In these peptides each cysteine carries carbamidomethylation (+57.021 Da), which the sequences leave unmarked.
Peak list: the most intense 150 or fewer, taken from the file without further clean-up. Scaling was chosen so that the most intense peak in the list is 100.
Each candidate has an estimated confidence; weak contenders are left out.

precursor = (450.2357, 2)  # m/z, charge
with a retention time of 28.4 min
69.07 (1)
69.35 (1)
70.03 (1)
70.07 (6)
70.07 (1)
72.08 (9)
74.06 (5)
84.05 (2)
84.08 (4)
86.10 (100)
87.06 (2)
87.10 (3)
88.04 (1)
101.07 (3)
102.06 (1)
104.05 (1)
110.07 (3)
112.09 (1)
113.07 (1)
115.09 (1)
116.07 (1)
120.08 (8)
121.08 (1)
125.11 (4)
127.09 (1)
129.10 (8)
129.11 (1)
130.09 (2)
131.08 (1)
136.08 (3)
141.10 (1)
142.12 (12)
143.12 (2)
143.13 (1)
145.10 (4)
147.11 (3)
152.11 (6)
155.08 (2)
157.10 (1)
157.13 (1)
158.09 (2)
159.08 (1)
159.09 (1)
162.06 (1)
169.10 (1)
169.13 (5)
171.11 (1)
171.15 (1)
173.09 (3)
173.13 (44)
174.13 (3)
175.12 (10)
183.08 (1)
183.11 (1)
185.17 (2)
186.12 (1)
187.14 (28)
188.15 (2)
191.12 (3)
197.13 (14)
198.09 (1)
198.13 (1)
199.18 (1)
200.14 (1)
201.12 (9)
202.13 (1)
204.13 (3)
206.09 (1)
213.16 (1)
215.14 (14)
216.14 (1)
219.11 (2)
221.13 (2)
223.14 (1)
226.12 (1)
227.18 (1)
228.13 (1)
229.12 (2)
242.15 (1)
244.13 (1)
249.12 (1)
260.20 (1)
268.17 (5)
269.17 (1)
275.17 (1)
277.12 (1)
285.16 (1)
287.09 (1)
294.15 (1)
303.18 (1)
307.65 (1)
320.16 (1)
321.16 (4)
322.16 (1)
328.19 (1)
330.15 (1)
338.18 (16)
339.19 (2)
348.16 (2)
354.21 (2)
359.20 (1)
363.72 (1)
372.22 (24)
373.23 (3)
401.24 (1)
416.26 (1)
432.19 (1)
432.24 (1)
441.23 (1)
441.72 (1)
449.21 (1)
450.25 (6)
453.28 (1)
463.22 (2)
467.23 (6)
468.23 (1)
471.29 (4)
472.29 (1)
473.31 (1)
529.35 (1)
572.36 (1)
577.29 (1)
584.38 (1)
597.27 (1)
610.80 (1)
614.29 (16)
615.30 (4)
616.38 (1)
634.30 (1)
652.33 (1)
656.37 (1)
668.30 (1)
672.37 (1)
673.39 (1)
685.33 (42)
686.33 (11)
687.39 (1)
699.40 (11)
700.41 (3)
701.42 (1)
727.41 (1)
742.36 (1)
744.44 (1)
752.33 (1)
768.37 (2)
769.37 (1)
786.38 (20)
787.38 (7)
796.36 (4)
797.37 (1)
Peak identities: y1 = 175.12, y2 = 338.18, y3 = 467.23, y4 = 614.29, y4²⁺ = 307.65, y5 = 685.33, y6 = 786.38, b2 = 215.14, y1-NH3 = 158.09, y2-NH3 = 321.16, y3-H2O = 449.21, y4-NH3 = 597.27, y5-NH3 = 668.30, y6-H2O = 768.37, b2-H2O = 197.13, b3-H2O = 268.17, a2 = 187.14, precursor-H2O²⁺ = 441.23, internal TA-CO = 145.10, internal TA-H2O = 155.08, internal TA = 173.09, internal AF-CO = 191.12, internal AF = 219.11, internal FE-CO = 249.12, internal FE = 277.12, internal TAF = 320.16, internal AFE-H2O = 330.15, internal AFE = 348.16, immonium T = 74.06, immonium E-H2O = 84.05, immonium L/I = 86.10, immonium E = 102.06, immonium R-NH3 = 112.09, immonium F = 120.08, immonium R = 129.11, immonium Y = 136.08, immonium L/I 13C = 87.10, immonium F 13C = 121.08, a2 13C = 188.15, b2-H2O 13C = 198.13, b2 13C = 216.14, b3-H2O 13C = 269.17, y2-NH3 13C = 322.16, y2 13C = 339.19, precursor-H2O²⁺ 13C = 441.72, y3 13C = 468.23, y4 13C = 615.30, y5 13C = 686.33, y6-H2O 13C = 769.37, y6 13C = 787.38
Candidates, best first:
1. LTAFEYR (99%)
Modifications: none | Monoisotopic mass: 898.4549 Da | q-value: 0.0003 | Residues whose order the peaks leave open: none

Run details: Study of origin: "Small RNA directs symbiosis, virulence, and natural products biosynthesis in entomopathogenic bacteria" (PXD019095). The sample was prepared from Photorhabdus laumondii. Protein cleavage by trypsin. Instrument for these spectra: Q Exactive.